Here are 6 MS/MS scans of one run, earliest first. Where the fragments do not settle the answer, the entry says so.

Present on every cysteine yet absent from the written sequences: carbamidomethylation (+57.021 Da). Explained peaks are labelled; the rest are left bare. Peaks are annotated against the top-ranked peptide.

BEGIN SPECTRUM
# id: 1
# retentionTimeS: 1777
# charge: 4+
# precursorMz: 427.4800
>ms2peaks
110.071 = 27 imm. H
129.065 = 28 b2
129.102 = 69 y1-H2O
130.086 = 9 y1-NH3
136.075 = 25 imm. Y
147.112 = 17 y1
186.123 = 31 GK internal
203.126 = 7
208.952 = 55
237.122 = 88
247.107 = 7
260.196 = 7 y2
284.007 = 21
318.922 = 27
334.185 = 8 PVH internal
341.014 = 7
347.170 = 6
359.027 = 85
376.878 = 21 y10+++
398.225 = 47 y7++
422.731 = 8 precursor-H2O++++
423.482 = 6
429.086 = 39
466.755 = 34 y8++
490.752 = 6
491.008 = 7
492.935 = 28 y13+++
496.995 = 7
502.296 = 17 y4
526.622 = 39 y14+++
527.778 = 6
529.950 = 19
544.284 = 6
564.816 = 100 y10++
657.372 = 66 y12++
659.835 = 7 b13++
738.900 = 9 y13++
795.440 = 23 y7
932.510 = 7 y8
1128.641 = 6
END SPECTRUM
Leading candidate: GATYGKPVHHGVNQLK selected as M+1
Estimated confidence: 90%
Chemical formula: C76H120N24O21; Protein's organism: Homo sapiens; Residues the ladder does not order: G1-A2, G5-K6, P7-V8, H10-V12

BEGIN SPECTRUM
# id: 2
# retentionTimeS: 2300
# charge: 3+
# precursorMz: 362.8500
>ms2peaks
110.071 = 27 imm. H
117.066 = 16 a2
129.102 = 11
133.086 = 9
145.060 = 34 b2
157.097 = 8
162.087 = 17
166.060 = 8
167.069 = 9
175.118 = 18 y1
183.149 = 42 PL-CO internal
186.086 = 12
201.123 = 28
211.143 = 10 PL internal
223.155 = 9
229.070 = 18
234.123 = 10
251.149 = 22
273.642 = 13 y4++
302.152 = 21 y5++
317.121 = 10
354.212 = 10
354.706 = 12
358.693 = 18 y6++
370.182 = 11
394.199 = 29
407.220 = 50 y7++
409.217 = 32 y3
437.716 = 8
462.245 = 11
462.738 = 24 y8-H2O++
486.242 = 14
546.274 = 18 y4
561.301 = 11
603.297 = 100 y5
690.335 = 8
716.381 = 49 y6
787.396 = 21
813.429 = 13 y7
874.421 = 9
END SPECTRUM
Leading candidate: SGQ[Deamidated]PLGHSFR
Estimated confidence: 65%
Lower-ranked matches: SGQPLGHSFR selected as M+1 (25%)
A deamidated peptide is hard to tell from a heavier isotope of the unmodified one.
Protein's organism: Homo sapiens

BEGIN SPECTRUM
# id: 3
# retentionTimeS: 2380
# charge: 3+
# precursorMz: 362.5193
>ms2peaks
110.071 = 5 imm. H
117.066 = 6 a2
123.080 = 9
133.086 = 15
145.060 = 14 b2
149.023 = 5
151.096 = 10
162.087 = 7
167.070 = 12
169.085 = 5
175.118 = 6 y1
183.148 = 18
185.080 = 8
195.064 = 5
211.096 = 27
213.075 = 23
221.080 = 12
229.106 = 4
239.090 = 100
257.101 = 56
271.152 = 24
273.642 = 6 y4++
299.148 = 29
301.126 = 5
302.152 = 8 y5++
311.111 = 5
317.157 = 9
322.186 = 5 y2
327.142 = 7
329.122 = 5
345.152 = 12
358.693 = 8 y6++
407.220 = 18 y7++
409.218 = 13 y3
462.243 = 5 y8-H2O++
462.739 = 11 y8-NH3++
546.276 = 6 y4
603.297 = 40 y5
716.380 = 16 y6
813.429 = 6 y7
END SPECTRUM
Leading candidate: SGQPLGHSFR
Estimated confidence: 99%
Chemical formula: C47H72N16O14; Protein's organism: Homo sapiens; Residues the ladder does not order: S1-G2

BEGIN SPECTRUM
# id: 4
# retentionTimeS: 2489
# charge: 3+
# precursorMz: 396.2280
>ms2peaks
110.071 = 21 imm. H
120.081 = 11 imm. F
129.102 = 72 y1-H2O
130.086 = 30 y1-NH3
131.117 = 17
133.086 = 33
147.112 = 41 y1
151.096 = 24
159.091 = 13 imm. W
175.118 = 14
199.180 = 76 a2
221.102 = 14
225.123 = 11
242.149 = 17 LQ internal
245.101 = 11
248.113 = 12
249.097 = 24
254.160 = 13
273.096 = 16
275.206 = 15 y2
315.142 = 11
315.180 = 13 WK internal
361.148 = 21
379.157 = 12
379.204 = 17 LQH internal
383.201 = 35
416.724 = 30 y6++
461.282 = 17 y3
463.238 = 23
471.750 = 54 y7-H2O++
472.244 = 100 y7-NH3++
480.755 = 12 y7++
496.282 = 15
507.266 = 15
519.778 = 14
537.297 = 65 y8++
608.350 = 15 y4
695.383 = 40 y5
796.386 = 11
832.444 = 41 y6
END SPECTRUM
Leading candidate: LLQHSFWKK
Estimated confidence: 99%
Chemical formula: C58H87N15O12; Protein's organism: Homo sapiens; Residues the ladder does not order: none

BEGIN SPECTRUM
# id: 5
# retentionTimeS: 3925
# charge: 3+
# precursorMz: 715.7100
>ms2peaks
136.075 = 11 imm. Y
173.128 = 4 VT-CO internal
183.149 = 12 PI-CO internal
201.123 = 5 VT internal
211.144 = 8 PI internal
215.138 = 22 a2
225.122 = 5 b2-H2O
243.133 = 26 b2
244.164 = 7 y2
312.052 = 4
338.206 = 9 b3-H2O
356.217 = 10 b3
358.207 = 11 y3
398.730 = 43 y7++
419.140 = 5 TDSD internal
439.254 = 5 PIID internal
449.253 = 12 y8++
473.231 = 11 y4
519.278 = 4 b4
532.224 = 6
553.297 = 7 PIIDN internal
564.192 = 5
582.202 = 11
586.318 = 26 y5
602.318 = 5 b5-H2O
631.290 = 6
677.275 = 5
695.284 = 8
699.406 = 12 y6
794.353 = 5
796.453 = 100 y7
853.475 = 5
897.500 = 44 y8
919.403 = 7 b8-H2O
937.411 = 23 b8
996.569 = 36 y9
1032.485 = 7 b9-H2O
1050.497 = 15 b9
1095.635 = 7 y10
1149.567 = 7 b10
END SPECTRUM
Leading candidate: ELIYTDSDLVVTPIIDNPK
Estimated confidence: 90%
Chemical formula: C97H157N21O33; Protein's organism: Homo sapiens; Residues the ladder does not order: E1-L2, T5-D8, P18-K19

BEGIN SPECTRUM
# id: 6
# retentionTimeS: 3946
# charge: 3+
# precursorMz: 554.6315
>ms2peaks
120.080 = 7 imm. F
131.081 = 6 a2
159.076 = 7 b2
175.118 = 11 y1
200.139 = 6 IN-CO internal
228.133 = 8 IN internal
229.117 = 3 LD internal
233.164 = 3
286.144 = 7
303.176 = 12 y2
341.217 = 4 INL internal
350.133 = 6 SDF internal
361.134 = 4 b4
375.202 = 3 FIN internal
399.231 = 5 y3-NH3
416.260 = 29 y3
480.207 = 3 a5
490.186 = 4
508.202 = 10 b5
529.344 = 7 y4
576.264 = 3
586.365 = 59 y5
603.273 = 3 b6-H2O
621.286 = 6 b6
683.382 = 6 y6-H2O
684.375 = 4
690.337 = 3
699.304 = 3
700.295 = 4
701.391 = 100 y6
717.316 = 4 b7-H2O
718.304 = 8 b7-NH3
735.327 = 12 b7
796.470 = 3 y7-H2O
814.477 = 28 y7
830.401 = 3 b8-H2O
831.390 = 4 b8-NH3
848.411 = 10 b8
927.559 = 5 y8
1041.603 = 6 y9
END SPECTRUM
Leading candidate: ASSDFINLLDGLLQR
Estimated confidence: 99%
Chemical formula: C73H120N20O24; Protein's organism: Homo sapiens; Residues the ladder does not order: A1-S2, S3-D4

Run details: The sample derives from Homo sapiens. For digestion, trypsin was used. Fragmentation method: HCD.